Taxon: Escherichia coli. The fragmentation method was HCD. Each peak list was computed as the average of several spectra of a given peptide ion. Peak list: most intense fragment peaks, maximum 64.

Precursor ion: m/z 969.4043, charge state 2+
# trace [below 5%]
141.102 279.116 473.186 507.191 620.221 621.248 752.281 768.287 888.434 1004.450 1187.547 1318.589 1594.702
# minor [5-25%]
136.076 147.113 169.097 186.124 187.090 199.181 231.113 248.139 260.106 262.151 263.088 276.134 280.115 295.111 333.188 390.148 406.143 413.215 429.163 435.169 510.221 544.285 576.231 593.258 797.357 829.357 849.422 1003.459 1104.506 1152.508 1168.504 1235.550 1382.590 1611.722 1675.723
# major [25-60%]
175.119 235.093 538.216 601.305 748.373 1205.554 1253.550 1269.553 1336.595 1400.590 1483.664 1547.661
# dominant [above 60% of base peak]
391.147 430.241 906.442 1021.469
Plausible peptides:
  MMQFM[Oxidation]TMDGTFGNPASR 0.60
  MMQFMTM[Oxidation]DGTFGNPASR 0.40
These differ only in where the modification sits.
Source protein: Cysteine desulfurase IscS (iscS, P0A6B7); Protein positions: 23-39
Fragment assignments (best match):
175.119,y1
262.151,y2
333.188,y3
430.241,y4
544.285,y5
601.305,y6
748.373,y7
849.422,y8
906.442,y9
1021.469,y10
1152.508,y11
1253.550,y12
1400.590,y13
1547.661,y14
1675.723,y15
263.088,b2
391.147,b3
538.216,b4
413.215,y4-NH3
888.434,y9-H2O
1003.459,y10-H2O
1004.450,y10-NH3
1235.550,y12-H2O
1336.595,y13-CH4SO
1382.590,y13-H2O
1483.664,y14-CH4SO
1611.722,y15-CH4SO
829.357,y15-H2O 2+
621.248,b5-CH4SO
768.287,b6-H2O
235.093,a2
510.221,a4
141.102,internal PA-CO
169.097,internal PA
248.139,internal QF-CO
260.106,internal MQ
276.134,internal QF
295.111,internal FM[Oxidation]